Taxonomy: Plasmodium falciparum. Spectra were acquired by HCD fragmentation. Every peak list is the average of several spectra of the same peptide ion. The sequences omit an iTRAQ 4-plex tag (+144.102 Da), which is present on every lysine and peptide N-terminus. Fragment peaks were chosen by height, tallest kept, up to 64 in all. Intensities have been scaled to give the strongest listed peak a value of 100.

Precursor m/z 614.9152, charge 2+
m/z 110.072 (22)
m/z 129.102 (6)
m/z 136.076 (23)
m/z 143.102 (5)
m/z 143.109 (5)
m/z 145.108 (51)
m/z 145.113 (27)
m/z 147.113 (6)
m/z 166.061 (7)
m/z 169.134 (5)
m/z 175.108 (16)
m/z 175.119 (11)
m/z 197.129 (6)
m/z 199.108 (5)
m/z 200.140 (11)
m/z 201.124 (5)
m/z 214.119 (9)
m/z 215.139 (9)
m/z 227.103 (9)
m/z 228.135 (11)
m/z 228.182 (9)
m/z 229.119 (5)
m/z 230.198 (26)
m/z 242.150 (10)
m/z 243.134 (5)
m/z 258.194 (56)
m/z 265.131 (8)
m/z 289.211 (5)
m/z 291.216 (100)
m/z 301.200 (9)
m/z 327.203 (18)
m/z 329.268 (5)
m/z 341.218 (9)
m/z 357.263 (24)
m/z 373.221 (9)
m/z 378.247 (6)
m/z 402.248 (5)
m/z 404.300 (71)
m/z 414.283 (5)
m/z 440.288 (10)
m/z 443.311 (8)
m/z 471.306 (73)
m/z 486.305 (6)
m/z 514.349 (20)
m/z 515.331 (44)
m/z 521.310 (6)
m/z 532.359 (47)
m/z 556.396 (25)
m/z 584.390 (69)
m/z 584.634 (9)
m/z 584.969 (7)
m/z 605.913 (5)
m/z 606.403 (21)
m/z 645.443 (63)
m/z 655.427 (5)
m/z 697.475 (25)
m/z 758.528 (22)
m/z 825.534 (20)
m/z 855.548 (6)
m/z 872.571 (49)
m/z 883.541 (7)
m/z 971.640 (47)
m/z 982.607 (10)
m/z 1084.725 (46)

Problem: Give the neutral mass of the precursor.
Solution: First m/z − 1.00728, then × 2: 1227.816 Da.

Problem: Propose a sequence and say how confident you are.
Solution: {"LVNLIQIK": "99%"}

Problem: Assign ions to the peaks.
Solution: 145.108: intact tag | 200.140: int. NL-CO | 214.119: int. VN | 228.135: int. NL | 230.198: a1 | 242.150: int. IQ | 258.194: b1 | 291.216: y1 | 327.203: int. VNL | 329.268: a2 | 341.218: int. NLI | 357.263: b2 | 404.300: y2 | 440.288: int. VNLI | 443.311: a3 | 471.306: b3 | 514.349: y3-H2O | 515.331: y3-NH3 | 532.359: y3 | 556.396: a4 | 584.390: b4 | 605.913: p-H2O^2 | 606.403: p-NH3^2 | 645.443: y4 | 697.475: b5 | 758.528: y5 | 825.534: b6 | 855.548: y6-NH3 | 872.571: y6 | 971.640: y7

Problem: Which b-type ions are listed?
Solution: b1, b2, b3, b4, b5 and b6.